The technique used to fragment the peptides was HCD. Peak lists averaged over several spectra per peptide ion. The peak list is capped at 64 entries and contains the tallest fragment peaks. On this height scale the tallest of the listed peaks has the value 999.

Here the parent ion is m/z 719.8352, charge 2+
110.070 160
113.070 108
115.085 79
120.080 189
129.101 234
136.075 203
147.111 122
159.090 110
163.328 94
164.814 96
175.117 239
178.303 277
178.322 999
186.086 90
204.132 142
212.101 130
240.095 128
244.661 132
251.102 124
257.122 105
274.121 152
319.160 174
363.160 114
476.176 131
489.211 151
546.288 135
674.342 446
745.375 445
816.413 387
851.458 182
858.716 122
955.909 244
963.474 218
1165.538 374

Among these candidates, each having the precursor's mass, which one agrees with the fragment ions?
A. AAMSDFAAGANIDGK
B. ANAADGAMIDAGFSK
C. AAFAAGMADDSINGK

The peptide is AAMSDFAAGANIDGK (A).

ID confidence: secure, 99%
Explained peaks: 115.085 (a2), 120.080 (immonium F), 129.101 (y1-H2O), 147.111 (y1), 186.086 (internal AN), 204.132 (y2), 274.121 (b3), 319.160 (y3), 476.176 (b5), 546.288 (y5), 674.342 (y7), 745.375 (y8), 816.413 (y9), 963.474 (y10), 1165.538 (y12)